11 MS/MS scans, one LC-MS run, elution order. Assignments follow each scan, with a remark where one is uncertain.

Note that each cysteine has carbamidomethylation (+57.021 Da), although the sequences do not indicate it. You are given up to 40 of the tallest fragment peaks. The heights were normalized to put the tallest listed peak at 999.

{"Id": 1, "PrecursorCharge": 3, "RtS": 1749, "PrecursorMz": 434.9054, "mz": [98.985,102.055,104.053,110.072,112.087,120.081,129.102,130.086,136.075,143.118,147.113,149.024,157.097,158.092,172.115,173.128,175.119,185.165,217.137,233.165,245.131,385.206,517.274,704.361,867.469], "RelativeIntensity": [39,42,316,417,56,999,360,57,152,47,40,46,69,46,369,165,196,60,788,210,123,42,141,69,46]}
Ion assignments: no assignments
Matches: unknown

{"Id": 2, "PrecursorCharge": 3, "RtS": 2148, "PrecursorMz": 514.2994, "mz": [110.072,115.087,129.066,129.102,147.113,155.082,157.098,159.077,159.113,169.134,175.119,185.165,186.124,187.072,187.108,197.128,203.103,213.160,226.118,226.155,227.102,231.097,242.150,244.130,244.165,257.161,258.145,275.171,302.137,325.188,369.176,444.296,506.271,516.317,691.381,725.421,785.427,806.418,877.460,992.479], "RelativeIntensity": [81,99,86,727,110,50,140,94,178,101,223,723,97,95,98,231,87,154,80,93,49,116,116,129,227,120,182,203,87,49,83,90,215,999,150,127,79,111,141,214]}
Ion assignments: no assignments
Matches: no peptide assigned

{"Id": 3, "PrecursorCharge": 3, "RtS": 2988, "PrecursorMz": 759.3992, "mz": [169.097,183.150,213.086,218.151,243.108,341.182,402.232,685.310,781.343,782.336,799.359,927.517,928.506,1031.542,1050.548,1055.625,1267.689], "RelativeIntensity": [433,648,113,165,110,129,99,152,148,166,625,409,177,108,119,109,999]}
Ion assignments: no assignments
Matches: no peptide assigned

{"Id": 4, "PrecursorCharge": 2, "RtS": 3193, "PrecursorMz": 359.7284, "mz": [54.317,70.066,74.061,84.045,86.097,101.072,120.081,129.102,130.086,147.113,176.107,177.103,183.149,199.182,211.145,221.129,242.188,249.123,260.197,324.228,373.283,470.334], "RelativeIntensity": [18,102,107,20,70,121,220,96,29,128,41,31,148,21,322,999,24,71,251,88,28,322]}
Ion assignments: no assignments
Matches: unassigned

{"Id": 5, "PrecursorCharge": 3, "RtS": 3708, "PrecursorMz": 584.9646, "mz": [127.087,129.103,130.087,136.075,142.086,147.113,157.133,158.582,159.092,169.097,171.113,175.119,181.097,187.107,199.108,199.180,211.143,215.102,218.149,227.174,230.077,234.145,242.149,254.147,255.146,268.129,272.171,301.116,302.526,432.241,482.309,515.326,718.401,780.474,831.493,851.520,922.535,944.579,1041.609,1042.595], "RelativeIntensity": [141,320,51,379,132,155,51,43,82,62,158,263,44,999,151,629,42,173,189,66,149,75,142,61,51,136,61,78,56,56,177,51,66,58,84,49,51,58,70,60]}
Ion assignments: 147.113 y1 +K, 234.145 y2 +S, 831.493 y7, 944.579 y8 +I, 215.102 b2 +DV, 129.103 y1-H2O, 130.087 y1-NH3, 187.107 a2, 301.116 internal DNA, 136.075 immonium Y
Matches:
1) DVDNAYMIKVELQSK, probability 0.80

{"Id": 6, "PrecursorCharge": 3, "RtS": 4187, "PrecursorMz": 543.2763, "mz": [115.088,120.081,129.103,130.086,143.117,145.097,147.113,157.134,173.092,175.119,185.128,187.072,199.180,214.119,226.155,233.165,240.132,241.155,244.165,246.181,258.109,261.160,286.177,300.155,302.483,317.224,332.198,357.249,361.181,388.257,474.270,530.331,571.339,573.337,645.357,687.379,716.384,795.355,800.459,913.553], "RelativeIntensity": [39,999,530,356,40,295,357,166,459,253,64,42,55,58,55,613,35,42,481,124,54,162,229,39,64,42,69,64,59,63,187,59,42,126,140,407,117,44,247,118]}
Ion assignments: no assignments
Matches: unassigned

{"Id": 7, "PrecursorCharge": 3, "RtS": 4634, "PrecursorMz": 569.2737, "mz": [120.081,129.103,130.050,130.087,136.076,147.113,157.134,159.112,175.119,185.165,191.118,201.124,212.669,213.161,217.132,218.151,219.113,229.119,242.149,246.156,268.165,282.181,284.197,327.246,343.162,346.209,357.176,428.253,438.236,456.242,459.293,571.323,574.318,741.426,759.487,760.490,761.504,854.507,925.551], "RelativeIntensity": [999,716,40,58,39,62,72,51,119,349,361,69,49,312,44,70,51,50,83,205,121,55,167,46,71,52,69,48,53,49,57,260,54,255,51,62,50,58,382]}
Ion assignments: no assignments
Matches: no peptide assigned

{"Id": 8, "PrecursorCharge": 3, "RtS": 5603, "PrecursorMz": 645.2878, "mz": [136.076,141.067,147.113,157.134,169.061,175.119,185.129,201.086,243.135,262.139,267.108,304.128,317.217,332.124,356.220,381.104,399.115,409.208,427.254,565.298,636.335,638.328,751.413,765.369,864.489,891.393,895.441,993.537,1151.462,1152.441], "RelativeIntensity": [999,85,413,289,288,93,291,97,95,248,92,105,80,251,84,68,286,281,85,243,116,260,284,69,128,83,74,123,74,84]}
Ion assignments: no assignments
Matches: none found

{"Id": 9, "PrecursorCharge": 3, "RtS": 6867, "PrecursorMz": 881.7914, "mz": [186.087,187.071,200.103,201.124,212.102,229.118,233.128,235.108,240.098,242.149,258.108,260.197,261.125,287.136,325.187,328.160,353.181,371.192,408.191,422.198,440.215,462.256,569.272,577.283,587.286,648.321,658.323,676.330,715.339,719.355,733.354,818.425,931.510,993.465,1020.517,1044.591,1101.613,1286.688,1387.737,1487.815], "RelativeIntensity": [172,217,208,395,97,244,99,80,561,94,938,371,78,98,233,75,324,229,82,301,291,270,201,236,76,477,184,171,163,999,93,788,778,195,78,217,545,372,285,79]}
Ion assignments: no assignments
Matches: unassigned

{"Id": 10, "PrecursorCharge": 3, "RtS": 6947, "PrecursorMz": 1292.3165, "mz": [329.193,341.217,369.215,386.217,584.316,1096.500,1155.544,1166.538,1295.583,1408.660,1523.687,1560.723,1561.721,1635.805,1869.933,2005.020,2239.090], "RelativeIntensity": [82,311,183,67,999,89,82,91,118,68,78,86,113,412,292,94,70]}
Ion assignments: no assignments
Matches: unassigned
Part of the spectrum fits: HLEGISDDDIAELNIPTGIPLVYELDENNVPTGPGR [z=3] - 329.193 y3, 386.217 y4, 584.316 y6, 1155.544 y11, 1166.538 b11, 1295.583 b12, 1408.660 b13, 1560.723 y14, 1869.933 y17

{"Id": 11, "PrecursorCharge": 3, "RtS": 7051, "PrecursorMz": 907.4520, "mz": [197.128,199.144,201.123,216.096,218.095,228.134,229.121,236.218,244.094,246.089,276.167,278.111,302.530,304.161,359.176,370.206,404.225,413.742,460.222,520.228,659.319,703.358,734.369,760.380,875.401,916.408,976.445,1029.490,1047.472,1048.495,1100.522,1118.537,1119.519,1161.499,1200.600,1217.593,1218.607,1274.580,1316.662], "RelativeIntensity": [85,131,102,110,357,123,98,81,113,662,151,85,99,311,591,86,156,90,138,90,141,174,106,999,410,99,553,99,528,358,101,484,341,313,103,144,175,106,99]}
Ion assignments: no assignments
Matches: no confident match

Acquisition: In terms of species, the sample is from Microbacterium sp. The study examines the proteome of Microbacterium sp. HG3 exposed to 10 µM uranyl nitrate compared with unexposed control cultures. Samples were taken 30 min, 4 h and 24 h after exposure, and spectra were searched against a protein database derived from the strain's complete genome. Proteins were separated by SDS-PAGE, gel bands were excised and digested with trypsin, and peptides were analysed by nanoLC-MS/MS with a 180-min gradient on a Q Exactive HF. Experimental condition: strain: HG3. Digested with trypsin. For these measurements the instrument was Q Exactive HF.